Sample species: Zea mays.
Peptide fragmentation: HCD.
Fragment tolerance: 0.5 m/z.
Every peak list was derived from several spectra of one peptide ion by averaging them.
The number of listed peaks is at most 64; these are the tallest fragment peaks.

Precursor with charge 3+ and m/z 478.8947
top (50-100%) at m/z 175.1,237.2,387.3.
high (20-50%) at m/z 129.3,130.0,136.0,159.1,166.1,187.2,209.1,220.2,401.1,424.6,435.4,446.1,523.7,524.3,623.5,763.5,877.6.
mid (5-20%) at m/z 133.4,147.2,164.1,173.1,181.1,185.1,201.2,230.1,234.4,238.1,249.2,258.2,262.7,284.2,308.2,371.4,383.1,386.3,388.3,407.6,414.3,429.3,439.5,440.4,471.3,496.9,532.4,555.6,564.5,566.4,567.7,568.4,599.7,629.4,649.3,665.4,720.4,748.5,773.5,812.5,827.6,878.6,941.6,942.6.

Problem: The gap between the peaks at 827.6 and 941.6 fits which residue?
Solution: Observed 114.0, residue mass 114.0, matched to asparagine (N).

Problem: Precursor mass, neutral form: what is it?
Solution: (m/z − 1.00728) × 3 = 1433.662 Da.

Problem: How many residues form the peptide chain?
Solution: The peptide has 12 residues.

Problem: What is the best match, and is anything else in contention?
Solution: VHAWNGM[+15.9949]VHPDR
Posterior probability: 0.99

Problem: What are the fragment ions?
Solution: imm W (159.1) | y1+ (175.1) | a2+ (209.1) | b2+ (237.2) | y4++ (262.7) | b3+ (308.2) | y3+ (387.3) | y3+ isotope (388.3) | y7++ (414.3) | y11+++ (446.1) | y8++ (471.3) | y4+ (524.3) | y9++ or b10-H2O++ (564.5) | y5+ (623.5) | b6+ (665.4) | b7+ (812.5) | y7+ (827.6) | y8+ (941.6) | y8+ isotope (942.6)

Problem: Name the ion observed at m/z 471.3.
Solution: m/z: 471.3 | Ion: y8++ | Description: the last 8 residues (NGMVHPDR), charge 2+

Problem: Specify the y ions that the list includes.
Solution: y1, y3, y4, y5, y7, y8 and y11.

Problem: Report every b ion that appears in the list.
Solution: b2, b3, b6 and b7.